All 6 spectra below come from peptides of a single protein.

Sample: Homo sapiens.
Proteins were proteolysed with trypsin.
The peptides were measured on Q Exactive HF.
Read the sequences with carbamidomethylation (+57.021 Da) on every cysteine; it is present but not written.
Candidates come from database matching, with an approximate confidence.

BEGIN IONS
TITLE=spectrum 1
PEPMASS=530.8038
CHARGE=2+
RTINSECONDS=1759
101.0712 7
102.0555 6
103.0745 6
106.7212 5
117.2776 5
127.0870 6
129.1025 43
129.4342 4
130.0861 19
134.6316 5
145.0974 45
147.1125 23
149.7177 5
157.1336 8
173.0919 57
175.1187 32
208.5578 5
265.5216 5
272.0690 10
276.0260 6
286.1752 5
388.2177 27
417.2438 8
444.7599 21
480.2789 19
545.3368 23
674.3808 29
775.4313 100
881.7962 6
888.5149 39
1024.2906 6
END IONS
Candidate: TAITEKLER
Est. probability: 99%
Ion assignments: 102.0555 imm E, 145.0974 a2, 173.0919 b2, 175.1187 y1, 286.1752 b3, 388.2177 y6²⁺, 417.2438 y3, 444.7599 y7²⁺, 480.2789 y8²⁺, 545.3368 y4, 674.3808 y5, 775.4313 y6, 888.5149 y7

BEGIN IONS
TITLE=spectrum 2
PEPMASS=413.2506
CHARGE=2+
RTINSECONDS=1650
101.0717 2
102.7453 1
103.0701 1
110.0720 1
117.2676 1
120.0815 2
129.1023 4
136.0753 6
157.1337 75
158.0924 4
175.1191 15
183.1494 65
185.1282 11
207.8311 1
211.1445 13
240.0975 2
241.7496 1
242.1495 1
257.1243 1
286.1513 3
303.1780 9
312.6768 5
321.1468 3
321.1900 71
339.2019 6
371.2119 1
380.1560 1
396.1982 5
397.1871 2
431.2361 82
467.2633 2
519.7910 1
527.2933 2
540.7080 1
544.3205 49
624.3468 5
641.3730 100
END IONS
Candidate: AIPIQQR
Est. probability: 99%
Ion assignments: 101.0717 imm Q, 157.1337 a2, 158.0924 y1-NH3, 175.1191 y1, 183.1494 internal IP-CO, 185.1282 b2, 211.1445 internal IP, 242.1495 internal IQ, 257.1243 internal QQ, 286.1513 y2-NH3, 303.1780 y2, 312.6768 y5-NH3²⁺, 321.1900 y5²⁺, 339.2019 internal PIQ, 431.2361 y3, 467.2633 internal PIQQ, 527.2933 y4-NH3, 544.3205 y4, 624.3468 y5-NH3, 641.3730 y5

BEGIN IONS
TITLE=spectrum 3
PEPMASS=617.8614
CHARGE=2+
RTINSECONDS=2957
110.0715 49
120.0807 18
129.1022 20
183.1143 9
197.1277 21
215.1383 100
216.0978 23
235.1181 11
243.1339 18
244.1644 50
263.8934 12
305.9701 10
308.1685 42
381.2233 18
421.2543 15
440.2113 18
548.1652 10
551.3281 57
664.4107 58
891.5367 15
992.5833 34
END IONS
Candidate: ELTNLLGLHPK
Est. probability: 99%
Ion assignments: 110.0715 imm H, 129.1022 y1-H2O, 215.1383 a2, 216.0978 internal TN, 235.1181 internal HP, 243.1339 b2, 244.1644 y2, 308.1685 internal GLH, 381.2233 y3, 421.2543 internal LGLH, 440.2113 b4-H2O, 551.3281 y5, 664.4107 y6, 891.5367 y8, 992.5833 y9

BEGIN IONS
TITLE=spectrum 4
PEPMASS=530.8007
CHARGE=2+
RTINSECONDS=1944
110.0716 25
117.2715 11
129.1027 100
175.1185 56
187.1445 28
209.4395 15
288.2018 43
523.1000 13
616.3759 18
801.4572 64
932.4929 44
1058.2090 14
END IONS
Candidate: KMGQLASGIR
Est. probability: 99%
Ion assignments: 175.1185 y1, 288.2018 y2, 616.3759 y6, 801.4572 y8, 932.4929 y9

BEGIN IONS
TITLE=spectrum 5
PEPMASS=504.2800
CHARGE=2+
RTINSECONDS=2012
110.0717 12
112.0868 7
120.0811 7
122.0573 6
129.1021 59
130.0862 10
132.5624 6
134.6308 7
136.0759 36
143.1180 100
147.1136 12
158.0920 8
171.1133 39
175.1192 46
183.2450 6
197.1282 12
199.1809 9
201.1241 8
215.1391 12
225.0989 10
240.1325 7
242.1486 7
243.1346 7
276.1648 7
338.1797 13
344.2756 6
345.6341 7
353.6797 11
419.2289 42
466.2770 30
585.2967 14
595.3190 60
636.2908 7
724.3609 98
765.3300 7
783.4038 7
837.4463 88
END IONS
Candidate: GLLEEKYR
Est. probability: 99%
Ion assignments: 112.0868 imm R-NH3, 136.0759 imm Y, 143.1180 a2, 158.0920 y1-NH3, 171.1133 b2, 175.1192 y1, 215.1391 internal LE-CO, 243.1346 internal LE, 338.1797 y2, 353.6797 y5-H2O²⁺, 419.2289 y6²⁺, 466.2770 y3, 595.3190 y4, 724.3609 y5, 837.4463 y6

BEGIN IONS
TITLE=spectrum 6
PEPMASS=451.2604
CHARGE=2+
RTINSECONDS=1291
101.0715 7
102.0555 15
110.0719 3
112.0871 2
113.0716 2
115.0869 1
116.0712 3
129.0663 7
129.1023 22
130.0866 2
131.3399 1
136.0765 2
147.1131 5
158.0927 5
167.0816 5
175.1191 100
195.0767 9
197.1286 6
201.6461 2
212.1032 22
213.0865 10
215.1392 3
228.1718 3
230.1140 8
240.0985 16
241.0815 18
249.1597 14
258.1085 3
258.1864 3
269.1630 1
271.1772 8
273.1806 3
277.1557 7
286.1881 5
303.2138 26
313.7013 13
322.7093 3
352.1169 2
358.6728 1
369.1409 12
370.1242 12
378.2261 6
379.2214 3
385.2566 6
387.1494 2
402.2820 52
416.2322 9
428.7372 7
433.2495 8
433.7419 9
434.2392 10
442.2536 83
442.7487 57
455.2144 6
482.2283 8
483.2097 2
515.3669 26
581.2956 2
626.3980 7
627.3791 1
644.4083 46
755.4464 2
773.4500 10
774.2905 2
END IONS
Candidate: QEEIVKR
Est. probability: 99%
Ion assignments: 101.0715 a1, 102.0555 imm E, 112.0871 imm R-NH3, 158.0927 y1-NH3, 175.1191 y1, 228.1718 internal VK, 230.1140 a2, 240.0985 b2-H2O, 241.0815 b2-NH3, 258.1085 b2, 258.1864 y4²⁺, 286.1881 y2-NH3, 303.2138 y2, 313.7013 y5-H2O²⁺, 322.7093 y5²⁺, 369.1409 b3-H2O, 370.1242 b3-NH3, 378.2261 y6-H2O²⁺, 385.2566 y3-NH3, 387.1494 b3, 402.2820 y3, 442.2536 parent-H2O²⁺, 442.7487 parent-NH3²⁺, 482.2283 b4-H2O, 483.2097 b4-NH3, 515.3669 y4, 581.2956 b5-H2O, 626.3980 y5-H2O, 627.3791 y5-NH3, 644.4083 y5, 755.4464 y6-H2O, 773.4500 y6

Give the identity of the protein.
Utrophin (UTRN, P46939).